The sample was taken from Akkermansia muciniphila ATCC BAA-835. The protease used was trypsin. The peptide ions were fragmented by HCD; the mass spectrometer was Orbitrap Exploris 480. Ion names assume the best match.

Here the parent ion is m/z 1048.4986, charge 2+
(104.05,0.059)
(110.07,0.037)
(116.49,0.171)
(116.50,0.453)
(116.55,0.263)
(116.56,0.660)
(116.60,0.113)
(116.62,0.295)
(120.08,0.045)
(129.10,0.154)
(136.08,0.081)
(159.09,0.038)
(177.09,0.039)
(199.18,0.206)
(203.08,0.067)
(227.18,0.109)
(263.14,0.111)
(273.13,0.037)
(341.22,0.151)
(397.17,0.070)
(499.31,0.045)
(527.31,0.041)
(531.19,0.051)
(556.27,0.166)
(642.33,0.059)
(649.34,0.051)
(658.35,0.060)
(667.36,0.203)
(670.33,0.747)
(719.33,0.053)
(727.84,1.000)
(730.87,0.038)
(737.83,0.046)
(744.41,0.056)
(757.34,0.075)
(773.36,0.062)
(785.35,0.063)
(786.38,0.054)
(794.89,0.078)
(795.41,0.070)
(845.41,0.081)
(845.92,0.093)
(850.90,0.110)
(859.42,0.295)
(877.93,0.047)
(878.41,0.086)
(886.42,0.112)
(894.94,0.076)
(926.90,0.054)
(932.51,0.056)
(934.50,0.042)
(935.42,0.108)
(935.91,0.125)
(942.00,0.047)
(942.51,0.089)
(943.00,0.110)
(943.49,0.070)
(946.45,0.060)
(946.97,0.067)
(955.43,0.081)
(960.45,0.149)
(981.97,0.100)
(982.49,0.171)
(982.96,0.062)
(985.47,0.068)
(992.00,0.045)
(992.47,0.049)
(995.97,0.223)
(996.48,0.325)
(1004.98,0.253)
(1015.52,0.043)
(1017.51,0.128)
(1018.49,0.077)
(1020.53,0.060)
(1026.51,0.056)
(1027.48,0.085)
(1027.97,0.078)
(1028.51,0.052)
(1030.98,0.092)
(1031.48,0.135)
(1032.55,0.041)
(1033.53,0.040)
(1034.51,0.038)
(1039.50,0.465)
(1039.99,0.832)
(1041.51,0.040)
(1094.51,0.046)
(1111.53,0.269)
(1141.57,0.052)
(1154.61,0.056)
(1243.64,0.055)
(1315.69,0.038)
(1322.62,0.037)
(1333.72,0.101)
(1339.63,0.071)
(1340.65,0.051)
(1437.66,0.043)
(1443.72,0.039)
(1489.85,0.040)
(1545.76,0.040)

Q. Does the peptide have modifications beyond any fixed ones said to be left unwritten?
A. None.

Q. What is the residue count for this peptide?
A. 17 residues long.

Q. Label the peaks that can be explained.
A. y2 +AS at 177.09 | y8 at 955.43 | y9 +R at 1111.53 | y9^2 at 556.27 | y11 +VE at 1339.63 | y11^2 at 670.33 | y12^2 +D at 727.84 | y13^2 +D at 785.35 | y14^2 +W at 878.41 | y15^2 +N at 935.42 | b2 +LI at 227.18 | b3 +N at 341.22 | b4 +W at 527.31 | b5 +D at 642.33 | b6 +D at 757.34 | b8 +VE at 985.47 | b9 +R at 1141.57 | b10^2 +R at 649.34 | b11^2 +Y at 730.87 | b12^2 +Q at 794.89 | b13^2 +E at 859.42 | b14^2 +A at 894.94 | b15^2 +M at 960.45 | b16^2 +A at 995.97 | y9-NH3 at 1094.51 | y11-NH3 at 1322.62 | y12-NH3 at 1437.66 | y12-NH3^2 at 719.33 | y15-NH3^2 at 926.90 | y16-H2O^2 at 982.96 | b11-NH3 at 1443.72 | b12-NH3^2 at 786.38 | b13-NH3^2 at 850.90 | b14-NH3^2 at 886.42 | a2 at 199.18 | a4 at 499.31 | precursor-H2O^2 at 1039.50 | precursor-NH3^2 at 1039.99 | int. AM at 203.08 | int. NWDD at 531.19 | M immonium at 104.05 | Y immonium at 136.08 | W immonium at 159.09 | b16^2+i at 996.48

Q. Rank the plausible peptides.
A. LINWDDVERRYQEAMAS (0.99)

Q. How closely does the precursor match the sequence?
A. Calc. m/z 1048.4969, error +1.6 ppm.

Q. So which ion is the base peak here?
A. That peak, m/z 727.84, is y12^2: the last 12 residues (DVERRYQEAMAS), charge 2+.

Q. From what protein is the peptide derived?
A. Superoxide dismutase (Amuc_1592, B2ULM5), residues 198 to 214.

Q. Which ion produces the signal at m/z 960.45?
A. What appears at m/z 960.45 is b15^2, namely the first 15 residues (LINWDDVERRYQEAM), charge 2+.